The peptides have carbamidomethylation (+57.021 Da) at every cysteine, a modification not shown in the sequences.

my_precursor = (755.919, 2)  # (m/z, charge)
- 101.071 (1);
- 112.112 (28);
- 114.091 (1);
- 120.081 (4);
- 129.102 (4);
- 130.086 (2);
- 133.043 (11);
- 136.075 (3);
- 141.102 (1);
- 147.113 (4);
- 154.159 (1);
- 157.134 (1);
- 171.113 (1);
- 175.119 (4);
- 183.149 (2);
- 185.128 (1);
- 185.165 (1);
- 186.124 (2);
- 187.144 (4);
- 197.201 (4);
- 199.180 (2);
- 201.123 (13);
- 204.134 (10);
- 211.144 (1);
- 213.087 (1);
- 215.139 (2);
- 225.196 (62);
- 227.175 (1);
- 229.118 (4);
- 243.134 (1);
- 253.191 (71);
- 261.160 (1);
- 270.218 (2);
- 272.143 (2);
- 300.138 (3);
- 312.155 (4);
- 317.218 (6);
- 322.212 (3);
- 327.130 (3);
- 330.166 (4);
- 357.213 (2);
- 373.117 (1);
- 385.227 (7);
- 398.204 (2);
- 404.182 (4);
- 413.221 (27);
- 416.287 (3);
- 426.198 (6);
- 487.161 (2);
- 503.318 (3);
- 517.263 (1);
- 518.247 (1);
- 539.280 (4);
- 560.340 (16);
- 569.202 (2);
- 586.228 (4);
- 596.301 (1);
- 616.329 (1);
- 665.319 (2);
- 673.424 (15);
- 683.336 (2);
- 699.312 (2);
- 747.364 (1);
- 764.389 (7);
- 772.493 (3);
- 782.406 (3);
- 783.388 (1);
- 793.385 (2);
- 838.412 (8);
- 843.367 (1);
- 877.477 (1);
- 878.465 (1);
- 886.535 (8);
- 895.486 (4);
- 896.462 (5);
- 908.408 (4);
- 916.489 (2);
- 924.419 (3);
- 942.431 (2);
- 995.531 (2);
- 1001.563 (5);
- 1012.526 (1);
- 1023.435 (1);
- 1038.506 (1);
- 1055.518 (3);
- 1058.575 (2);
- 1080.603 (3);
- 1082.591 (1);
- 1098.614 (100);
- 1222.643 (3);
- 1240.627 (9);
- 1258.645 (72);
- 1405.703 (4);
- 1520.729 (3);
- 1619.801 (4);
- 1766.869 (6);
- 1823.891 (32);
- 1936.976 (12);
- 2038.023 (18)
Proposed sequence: (+26.02)-ILCPDNVIGSVIGK
Posterior probability: 0.80
Other possibilities: something unlisted, probability 0.20
Precursor neutral mass: 1509.823 Da
Fragment ions: 147.113 -> y(1), 204.134 -> y(2), 317.218 -> y(3), 416.287 -> y(4), 503.318 -> y(5), 560.340 -> y(6), 673.424 -> y(7), 772.493 -> y(8), 886.535 -> y(9), 1001.563 -> y(10), 1098.614 -> y(11), 1258.645 -> y(12), 253.191 -> b(2), 413.221 -> b(3), 838.412 -> b(7), 129.102 -> y(1)-H2O, 130.086 -> y(1)-NH3, 186.124 -> y(2)-H2O, 1080.603 -> y(11)-H2O, 1240.627 -> y(12)-H2O, 112.112 -> a(1), 225.196 -> a(2), 385.227 -> a(3), 171.113 -> internal IG, 213.087 -> internal PD, 327.130 -> internal PDN, 357.213 -> internal VIGS, 373.117 -> internal CPD, 426.198 -> internal PDNV, 487.161 -> internal CPDN, 539.280 -> internal PDNVI, 596.301 -> internal PDNVIG, 133.043 -> Imm-C(cam)

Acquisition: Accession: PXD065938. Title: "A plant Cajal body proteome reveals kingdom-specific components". Sample organism: Nicotiana benthamiana. Protein digestion was performed with trypsin. Fragment peaks have been charge-reduced to 1+ wherever their charge could be determined.